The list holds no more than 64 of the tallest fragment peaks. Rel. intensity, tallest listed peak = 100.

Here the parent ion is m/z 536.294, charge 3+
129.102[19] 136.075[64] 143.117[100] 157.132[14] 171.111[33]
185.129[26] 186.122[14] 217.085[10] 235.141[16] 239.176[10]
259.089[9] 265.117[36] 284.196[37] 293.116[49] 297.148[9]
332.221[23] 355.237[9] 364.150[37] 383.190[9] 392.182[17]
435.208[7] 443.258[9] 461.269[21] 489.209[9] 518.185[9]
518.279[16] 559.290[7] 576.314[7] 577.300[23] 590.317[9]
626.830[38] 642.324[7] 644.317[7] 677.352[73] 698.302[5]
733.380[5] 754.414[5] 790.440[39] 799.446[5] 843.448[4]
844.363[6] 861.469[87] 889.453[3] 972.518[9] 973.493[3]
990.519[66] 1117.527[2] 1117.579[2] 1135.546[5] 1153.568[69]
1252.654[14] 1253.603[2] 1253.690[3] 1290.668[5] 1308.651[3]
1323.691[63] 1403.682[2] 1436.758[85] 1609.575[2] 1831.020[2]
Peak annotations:
  461.269 y4
  590.317 y5
  677.352 y6
  790.440 y7
  861.469 y8
  990.519 y9
  1153.568 y10
  577.300 y10²⁺
  1252.654 y11
  626.830 y11²⁺
  1323.691 y12
  1436.758 y13
  171.111 b2
  284.196 b3
  355.237 b4
  129.102 y1-H2O
  443.258 y4-H2O
  843.448 y8-H2O
  972.518 y9-H2O
  973.493 y9-NH3
  1135.546 y10-H2O
  799.446 b8-H2O
  143.117 a2
  185.129 int. LA
  217.085 int. SE
  293.116 int. YE
  364.150 int. YEA
  392.182 int. VYE
  136.075 imm(Y)
Possible identities:
1. GILAVYEALSEEGKK	99%
Modified residues: none
Theoretical neutral mass: 1605.8614 Da
Backbone bonds with an ion: 10 of 14
Observed mass: 1605.860 Da
Residues the ladder does not order: G1-I2, E12-K15

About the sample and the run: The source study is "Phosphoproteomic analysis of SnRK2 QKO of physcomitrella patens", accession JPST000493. The peptides result from digestion with trypsin. Source instrument: TripleTOF 5600.